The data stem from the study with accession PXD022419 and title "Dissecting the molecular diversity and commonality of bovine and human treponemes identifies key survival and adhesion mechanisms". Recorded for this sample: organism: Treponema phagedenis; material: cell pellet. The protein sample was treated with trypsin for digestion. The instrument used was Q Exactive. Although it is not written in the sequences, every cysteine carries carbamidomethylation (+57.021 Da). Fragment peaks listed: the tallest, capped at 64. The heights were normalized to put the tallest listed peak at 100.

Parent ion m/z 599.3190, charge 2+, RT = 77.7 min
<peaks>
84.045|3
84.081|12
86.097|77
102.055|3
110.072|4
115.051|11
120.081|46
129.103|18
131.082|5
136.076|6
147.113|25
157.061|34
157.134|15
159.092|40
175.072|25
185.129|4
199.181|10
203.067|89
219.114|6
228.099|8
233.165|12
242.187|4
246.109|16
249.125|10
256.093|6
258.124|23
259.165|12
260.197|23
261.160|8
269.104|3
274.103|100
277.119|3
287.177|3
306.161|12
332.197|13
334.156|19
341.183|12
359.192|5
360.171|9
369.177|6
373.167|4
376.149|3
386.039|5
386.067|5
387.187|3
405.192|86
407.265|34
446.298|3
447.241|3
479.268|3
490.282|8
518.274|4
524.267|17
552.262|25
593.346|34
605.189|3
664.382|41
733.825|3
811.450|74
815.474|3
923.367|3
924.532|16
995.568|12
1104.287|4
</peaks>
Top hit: SDALFAWFIK, secure
Mods: none
Precursor mass error: +0.4 ppm
Explained intensity: 82%
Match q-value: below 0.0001
Observed mass: 1196.623 Da
Order taken from the database: S1-D2
Fragment assignments: 147.113: y1; 260.197: y2; 407.265: y3; 593.346: y4; 664.382: y5; 811.450: y6; 924.532: y7; 995.568: y8; 203.067: b2; 274.103: b3; 387.187: b4; 129.103: y1-H2O; 242.187: y2-H2O; 256.093: b3-H2O; 369.177: b4-H2O; 175.072: a2; 246.109: a3; 359.192: a4; 157.134: int AL-CO; 185.129: int AL; 219.114: int FA; 233.165: int LF-CO; 258.124: int AW; 261.160: int LF; 306.161: int WF-CO; 332.197: int ALF; 334.156: int WF; 405.192: int FAW; 447.241: int WFI; 518.274: int LFAW; 552.262: int FAWF; 84.081: imm(K-NH3); 86.097: imm(L/I); 120.081: imm(F); 159.092: imm(W)